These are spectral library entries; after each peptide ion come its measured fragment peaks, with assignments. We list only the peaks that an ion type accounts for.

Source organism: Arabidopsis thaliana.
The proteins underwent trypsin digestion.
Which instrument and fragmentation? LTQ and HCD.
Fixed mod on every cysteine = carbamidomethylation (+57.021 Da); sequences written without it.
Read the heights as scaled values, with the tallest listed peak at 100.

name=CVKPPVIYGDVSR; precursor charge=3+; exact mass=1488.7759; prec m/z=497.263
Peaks
133.042:5% a1
136.075:100% Y immonium
175.118:17% y1
232.109:10% a2
243.133:7% b4(2+)
291.656:11% b5(2+)
361.217:14% y3
422.272:6% VKPP internal
476.245:8% y4
533.265:39% y5
681.372:21% b6
696.329:35% y6
794.454:7% b7
809.413:12% y7
//
Certainty: strong

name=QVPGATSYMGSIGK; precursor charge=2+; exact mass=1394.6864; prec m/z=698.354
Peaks
101.071:5% a1
104.053:6% M immonium
127.086:5% PG-CO internal
129.102:10% y1-H2O
130.086:4% y1-NH3
136.075:19% Y immonium
143.118:8% IG-CO internal
147.113:12% y1
155.081:18% PG internal
171.113:6% IG internal
173.128:4% SI-CO internal
183.113:40% SI-H2O internal
187.106:5% y2-NH3
189.087:4% TS internal
200.139:100% a2
201.122:4% SI internal
204.134:13% y2
210.123:20% b2-H2O
211.107:6% b2-NH3
226.118:17% PGA internal
228.134:30% b2
317.217:4% y3
327.167:8% PGAT internal
461.273:8% y5
499.231:4% y10-NH3(2+)
575.780:8% y12-H2O(2+)
584.786:56% y12(2+)
592.312:9% y6
755.375:9% y7
842.406:11% y8
943.451:11% y9
1014.495:6% y10
1071.515:13% y11
1168.565:51% y12
//
Certainty: very strong

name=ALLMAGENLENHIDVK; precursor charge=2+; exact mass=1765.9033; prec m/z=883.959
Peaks
110.071:20% H immonium
129.102:59% y1-H2O
130.086:13% y1-NH3
147.112:30% y1
157.133:36% a2
185.128:89% b2
228.171:12% y2-H2O
246.180:48% y2
298.212:100% b3
328.187:14% IDV internal
361.206:22% y3
429.252:13% b4
474.293:11% y4
611.353:11% y5
669.835:12% y12(2+)
670.340:12% y12(2+)+i
725.390:13% y6
735.356:10% y13(2+)
791.894:14% y14(2+)
854.443:12% y7
1081.561:17% y9
1138.549:35% b11-H2O
1267.627:39% y11
1338.660:37% y12
1469.706:15% y13
//
Certainty: very strong